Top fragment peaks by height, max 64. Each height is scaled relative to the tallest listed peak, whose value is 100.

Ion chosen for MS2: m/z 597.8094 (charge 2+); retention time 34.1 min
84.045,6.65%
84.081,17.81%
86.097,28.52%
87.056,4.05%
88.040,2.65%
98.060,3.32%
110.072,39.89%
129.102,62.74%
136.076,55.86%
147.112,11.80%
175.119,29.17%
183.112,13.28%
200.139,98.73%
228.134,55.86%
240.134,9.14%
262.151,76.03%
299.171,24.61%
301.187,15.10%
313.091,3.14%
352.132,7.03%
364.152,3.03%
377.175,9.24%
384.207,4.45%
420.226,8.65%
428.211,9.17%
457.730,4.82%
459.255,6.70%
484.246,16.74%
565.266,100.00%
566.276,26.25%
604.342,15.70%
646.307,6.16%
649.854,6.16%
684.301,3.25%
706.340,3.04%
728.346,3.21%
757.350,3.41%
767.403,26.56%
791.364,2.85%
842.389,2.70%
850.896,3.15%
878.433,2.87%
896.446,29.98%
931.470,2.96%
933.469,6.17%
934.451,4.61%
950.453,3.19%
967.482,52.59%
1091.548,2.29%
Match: NLAEYVKDSR
Estimated probability: 99%
Not ruled out: nothing close
Elemental formula: C51H83N15O18; Monoisotopic mass: 1193.6041 Da; Order not shown by the fragments: N1-L2, V6-K7
Peak labels: 84.045 imm E-18, 84.081 imm K-17, 86.097 imm L/I, 87.056 a1, 88.040 imm D, 136.076 imm Y, 175.119 y1, 200.139 a2, 228.134 b2, 262.151 y2, 299.171 b3, 364.152 int(AEY), 377.175 y3, 384.207 y6(2+), 428.211 b4, 484.246 y8(2+), 604.342 y5, 767.403 y6, 878.433 y7-18, 896.446 y7, 933.469 b8, 950.453 y8-17, 967.482 y8

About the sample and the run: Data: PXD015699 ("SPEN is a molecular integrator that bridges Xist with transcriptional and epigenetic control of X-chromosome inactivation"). This one is from Mus musculus. Recorded for this sample: material: nuclear extract; extract: GFP-trap immunoprecipitate. The proteins had been digested by trypsin. Fragmentation was carried out by HCD, with Q Exactive HF-X as the instrument.